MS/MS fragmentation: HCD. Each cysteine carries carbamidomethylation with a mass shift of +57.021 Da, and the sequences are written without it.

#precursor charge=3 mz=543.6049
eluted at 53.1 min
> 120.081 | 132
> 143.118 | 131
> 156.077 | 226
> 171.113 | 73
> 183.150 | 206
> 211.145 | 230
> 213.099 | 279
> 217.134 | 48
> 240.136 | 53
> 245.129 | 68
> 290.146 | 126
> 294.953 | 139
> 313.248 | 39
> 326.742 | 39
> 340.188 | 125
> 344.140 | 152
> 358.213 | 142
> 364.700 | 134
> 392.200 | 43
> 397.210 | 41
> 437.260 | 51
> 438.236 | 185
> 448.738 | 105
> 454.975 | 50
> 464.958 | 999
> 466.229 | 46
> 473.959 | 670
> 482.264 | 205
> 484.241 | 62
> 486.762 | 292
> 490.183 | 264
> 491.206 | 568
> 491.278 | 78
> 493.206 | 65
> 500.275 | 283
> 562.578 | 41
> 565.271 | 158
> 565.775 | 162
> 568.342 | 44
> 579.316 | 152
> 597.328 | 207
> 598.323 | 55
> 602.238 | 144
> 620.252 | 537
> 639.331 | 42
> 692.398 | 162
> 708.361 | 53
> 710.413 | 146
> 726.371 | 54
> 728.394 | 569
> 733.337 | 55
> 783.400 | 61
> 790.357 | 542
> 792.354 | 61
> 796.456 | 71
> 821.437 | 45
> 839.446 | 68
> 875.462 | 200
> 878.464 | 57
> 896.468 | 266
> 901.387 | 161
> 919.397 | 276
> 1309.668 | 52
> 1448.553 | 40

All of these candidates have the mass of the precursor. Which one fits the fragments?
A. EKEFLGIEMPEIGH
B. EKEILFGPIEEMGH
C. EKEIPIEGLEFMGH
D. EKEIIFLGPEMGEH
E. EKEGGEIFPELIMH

The answer is EKEIPIEGLEFMGH, option C. In terms of matched b and y ions, the counts are 2 for A, 5 for B, 15 for C, 4 for D and 2 for E.

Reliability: 99%
Labelled peaks: 156.077: y1; 213.099: y2; 344.140: y3; 491.206: y4; 620.252: y5; 733.337: y6; 790.357: y7; 919.397: y8; 565.271: y10++; 500.275: b4; 597.328: b5; 710.413: b6; 839.446: b7; 896.468: b8; 448.738: b8++; 602.238: y5-H2O; 901.387: y8-H2O; 240.136: b2-H2O; 482.264: b4-H2O; 579.316: b5-H2O; 692.398: b6-H2O; 821.437: b7-H2O; 878.464: b8-H2O; 143.118: int GL-CO; 171.113: int GL; 183.150: int IP-CO; 211.145: int IP; 340.188: int EIP; 397.210: int PIEG; 120.081: immonium F; 565.775: y10++ iso1